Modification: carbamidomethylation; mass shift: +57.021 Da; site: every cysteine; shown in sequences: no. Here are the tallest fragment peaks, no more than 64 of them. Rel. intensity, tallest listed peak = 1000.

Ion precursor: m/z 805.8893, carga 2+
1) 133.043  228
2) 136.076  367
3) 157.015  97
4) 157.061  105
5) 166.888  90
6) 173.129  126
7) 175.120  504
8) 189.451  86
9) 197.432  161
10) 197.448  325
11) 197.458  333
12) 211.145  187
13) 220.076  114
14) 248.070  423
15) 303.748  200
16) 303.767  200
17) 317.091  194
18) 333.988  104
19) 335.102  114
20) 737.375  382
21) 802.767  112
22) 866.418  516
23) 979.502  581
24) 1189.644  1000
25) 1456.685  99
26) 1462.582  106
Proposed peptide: CSSSPLLEACAFLR
P(correct): 0.99
PTMs: only the fixed ones
Formula: C68H111N19O22S2
Theoretical neutral mass: 1609.7592 Da
Error: +3.0 ppm
Share of listed intensity explained: 63%
Bonds covered: 7 of 13
Protein match: Lactotransferrin (LTF, O77811)
Location: 681-694
Stretches of unproven order: C1-S2, P5-L6, A9-L13
Interpreted peaks:
- y1, 175.12
- y6, 737.38
- y7, 866.42
- y8, 979.50
- y10, 1189.64
- b2, 248.07
- b3, 335.10
- b3-H2O, 317.09
- a1, 133.04
- a2, 220.08
- int. PL, 211.15

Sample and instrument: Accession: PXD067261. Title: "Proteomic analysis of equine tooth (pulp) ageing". The sample analysed here came from Equus caballus. Recorded for this sample: material: dental pulp of cheek tooth; extract: guanidine hydrochloride extract. Digestion of the proteins employed trypsin. The measurements were made on Q Exactive HF.